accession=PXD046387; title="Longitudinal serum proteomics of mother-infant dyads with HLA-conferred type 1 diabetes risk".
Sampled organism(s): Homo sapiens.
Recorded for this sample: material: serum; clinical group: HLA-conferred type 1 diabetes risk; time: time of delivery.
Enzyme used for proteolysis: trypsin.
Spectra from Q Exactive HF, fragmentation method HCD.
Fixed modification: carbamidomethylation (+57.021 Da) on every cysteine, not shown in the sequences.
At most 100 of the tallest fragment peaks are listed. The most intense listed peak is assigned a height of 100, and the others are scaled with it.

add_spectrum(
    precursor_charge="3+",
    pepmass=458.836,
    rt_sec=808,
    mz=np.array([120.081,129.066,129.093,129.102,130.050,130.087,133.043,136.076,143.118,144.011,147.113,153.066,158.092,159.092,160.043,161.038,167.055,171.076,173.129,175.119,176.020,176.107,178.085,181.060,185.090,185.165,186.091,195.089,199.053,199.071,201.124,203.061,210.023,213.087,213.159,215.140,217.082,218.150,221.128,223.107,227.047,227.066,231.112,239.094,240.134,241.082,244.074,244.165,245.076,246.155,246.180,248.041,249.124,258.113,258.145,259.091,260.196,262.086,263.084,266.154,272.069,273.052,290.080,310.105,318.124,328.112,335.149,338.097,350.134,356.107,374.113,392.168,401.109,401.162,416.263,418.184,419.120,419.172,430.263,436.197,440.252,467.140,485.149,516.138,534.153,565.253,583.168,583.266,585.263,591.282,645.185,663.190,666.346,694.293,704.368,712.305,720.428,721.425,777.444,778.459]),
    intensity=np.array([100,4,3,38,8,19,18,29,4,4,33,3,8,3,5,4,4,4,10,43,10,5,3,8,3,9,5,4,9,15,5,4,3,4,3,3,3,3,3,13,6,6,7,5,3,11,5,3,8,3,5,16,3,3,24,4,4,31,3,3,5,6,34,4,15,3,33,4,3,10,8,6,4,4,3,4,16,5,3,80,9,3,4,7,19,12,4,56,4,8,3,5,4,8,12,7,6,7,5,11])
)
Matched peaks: 175.119 [y1] | 335.149 [y2] | 436.197 [y3] | 583.266 [y4] | 712.305 [y5] | 290.080 [b2] | 419.120 [b3] | 534.153 [b4] | 663.190 [b5] | 158.092 [y1-NH3] | 318.124 [y2-NH3] | 418.184 [y3-H2O] | 419.172 [y3-NH3] | 565.253 [y4-H2O] | 694.293 [y5-H2O] | 272.069 [b2-H2O] | 401.109 [b3-H2O] | 516.138 [b4-H2O] | 645.185 [b5-H2O] | 133.043 [a1] | 262.086 [a2] | 217.082 [int. ED-CO] | 221.128 [int. FT-CO] | 227.066 [int. ED-H2O] | 231.112 [int. FT-H2O] | 241.082 [int. EE-H2O] | 245.076 [int. ED] | 249.124 [int. FT] | 259.091 [int. EE] | 120.081 [imm. F]
Proposed peptides:
#1 CEEDEEFTCR (confident, 99%)
Modifications: only the fixed ones | Chemical formula: C53H79N15O24S2 | Monoisotopic mass: 1373.4864 Da | Explained intensity: 53% | Cleavages seen: 8 of 9 | Protein match: Plasminogen (PLG, P00747) | Stretches of unproven order: C1-E2